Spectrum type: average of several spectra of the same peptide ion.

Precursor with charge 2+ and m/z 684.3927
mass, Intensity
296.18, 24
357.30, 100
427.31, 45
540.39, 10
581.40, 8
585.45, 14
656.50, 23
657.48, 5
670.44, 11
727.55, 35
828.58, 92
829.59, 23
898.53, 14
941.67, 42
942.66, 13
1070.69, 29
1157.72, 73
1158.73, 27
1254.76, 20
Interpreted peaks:
357.30 → y3 +PIK
585.45 → y5 +LD
656.50 → y6 +A
727.55 → y7 +A
828.58 → y8 +T
941.67 → y9 +I
1070.69 → y10 +E
1157.72 → y11 +S
1254.76 → y12 +P
427.31 → b4
540.39 → b5 +I
657.48 → y6+i
829.59 → y8+i
942.66 → y9+i
1158.73 → y11+i
Leading candidate: IPSEITAALDPIK
Posterior probability: 99%
Elemental formula: C62H106N14O20
Taxon: Zea mays
Residues the ladder does not order: L9-D10, P11-K13

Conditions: Sampled organism(s): Zea mays. Fragmentation was done with HCD. Fragments were measured at unit resolution, so match them within 0.5 m/z.